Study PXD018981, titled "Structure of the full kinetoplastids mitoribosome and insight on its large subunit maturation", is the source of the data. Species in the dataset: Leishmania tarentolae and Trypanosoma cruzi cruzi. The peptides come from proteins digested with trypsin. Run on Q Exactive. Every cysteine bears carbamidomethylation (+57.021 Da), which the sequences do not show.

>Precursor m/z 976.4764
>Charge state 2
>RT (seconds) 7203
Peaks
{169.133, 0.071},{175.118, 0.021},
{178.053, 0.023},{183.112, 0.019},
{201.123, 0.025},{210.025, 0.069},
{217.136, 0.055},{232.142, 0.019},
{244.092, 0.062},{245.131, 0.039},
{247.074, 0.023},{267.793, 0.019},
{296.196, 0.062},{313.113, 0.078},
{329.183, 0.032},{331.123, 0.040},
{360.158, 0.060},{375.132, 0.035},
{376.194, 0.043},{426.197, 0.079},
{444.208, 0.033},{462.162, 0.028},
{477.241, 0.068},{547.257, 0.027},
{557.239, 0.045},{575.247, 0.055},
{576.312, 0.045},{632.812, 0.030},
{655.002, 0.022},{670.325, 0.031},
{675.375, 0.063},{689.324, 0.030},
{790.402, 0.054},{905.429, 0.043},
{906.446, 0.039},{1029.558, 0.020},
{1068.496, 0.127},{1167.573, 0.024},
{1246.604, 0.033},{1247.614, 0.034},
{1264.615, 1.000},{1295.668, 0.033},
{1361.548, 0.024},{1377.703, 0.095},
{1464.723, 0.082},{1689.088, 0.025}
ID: LMDQSLPVYDDVVTGSGR
Match confidence: very high
Elemental formula: C83H134N22O30S
Precursor mass error: +1.3 ppm
Matched intensity: 83%
Cleavages seen: 15 of 17
Neutral mass: 1950.938 Da
Residues the ladder does not order: L1-M2, G15-S16
Labelled peaks:
* 175.12 = y1
* 183.11 = internal SL-H2O
* 201.12 = internal SL
* 217.14 = a2
* 232.14 = y2
* 244.09 = internal DQ
* 245.13 = b2
* 247.07 = internal MD
* 313.11 = internal DQS-H2O
* 329.18 = internal QSL
* 331.12 = internal DQS
* 360.16 = b3
* 375.13 = internal MDQ
* 376.19 = y4
* 444.21 = y9-H2O++
* 462.16 = internal MDQS
* 477.24 = y5
* 547.26 = a5
* 557.24 = b5-H2O
* 575.25 = b5
* 576.31 = y6
* 632.81 = y12++
* 670.33 = b6-H2O
* 675.38 = y7
* 790.40 = y8
* 905.43 = y9
* 1068.50 = y10
* 1167.57 = y11
* 1246.60 = y12-H2O
* 1247.61 = y12-H2O isotope
* 1264.62 = y12
* 1377.70 = y13
* 1464.72 = y14